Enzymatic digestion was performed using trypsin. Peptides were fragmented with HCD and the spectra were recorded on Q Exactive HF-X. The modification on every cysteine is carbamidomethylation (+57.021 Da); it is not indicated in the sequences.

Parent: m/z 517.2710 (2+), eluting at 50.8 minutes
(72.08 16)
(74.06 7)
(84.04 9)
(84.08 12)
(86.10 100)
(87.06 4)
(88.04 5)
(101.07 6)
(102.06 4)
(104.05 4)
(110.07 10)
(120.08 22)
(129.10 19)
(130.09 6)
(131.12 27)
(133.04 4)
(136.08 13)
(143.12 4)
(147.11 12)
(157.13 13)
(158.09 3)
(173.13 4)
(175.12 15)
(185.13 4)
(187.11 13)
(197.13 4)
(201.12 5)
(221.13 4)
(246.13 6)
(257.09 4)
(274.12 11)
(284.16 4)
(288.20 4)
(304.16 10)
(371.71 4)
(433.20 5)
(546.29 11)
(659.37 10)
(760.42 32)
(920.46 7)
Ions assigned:
175.12,y1 +R
304.16,y2 +E
433.20,y3 +E
546.29,y4 +L
659.37,y5 +L
760.42,y6 +T
920.46,y7 +C
274.12,b2 +LC
158.09,y1-NH3
371.71,y6-H2O^2+
246.13,a2
74.06,Imm-T
84.04,Imm-E-H2O
86.10,Imm-L/I
102.06,Imm-E
133.04,Imm-C(cam)
Proposed sequence: LCTLLEER
Certainty: almost certain
Runners-up: none found
PTMs: only the fixed ones
Chemical formula: C43H76N12O15S
Calculated mass: 1032.5274 Da
Mass error: +0.1 ppm
Intensity explained: 52%
Bonds covered: 7 of 7
Measured neutral mass: 1032.527 Da
Order not shown by the fragments: none